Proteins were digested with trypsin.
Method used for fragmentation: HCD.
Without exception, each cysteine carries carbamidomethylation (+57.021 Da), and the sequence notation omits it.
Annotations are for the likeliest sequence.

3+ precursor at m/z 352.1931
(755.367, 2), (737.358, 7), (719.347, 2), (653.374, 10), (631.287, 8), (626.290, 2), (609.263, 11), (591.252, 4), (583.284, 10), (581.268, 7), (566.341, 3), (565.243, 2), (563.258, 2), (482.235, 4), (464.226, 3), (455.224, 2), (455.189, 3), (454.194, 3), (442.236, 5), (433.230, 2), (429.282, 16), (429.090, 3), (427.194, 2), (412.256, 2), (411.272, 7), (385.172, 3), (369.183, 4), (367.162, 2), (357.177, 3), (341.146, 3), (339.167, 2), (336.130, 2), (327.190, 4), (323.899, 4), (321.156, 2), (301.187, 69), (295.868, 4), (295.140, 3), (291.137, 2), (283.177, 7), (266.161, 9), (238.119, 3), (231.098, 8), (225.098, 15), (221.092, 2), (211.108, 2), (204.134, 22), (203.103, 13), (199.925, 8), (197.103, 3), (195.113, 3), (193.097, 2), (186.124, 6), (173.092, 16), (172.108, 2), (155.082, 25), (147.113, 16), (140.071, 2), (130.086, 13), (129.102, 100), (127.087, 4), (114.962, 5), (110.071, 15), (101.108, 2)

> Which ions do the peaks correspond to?
101.108 [imm. K]; 110.071 [imm. H]; 129.102 [y1-H2O]; 130.086 [y1-NH3]; 147.113 [y1]; 172.108 [b1]; 186.124 [y2-H2O]; 204.134 [y2]; 283.177 [y3-H2O]; 301.187 [y3]; 327.190 [y6++]; 369.183 [b6-NH3++]; 385.172 [b3-NH3]; 411.272 [y4-H2O]; 412.256 [y4-NH3]; 429.282 [y4]; 433.230 [y8-H2O++]; 442.236 [y8++]; 455.189 [internal-TESH]; 482.235 [internal-ESHK]; 566.341 [y5]; 609.263 [b5-NH3]; 626.290 [b5]; 653.374 [y6]; 737.358 [b6-NH3]

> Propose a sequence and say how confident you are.
#1 [+43.0058]-KTESHKPGK (very strong, 99%)

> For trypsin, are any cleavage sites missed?
Yes; the enzyme missed 1, after K1.

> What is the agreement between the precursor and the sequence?
A theoretical m/z of 352.1928 puts the error at +0.7 ppm.

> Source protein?
Histone H2A type 2-B (H2AC21, Q8IUE6), residues 120 to 128.

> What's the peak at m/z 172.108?
It is b1 at m/z 172.108: the first residue (K), charge 1+.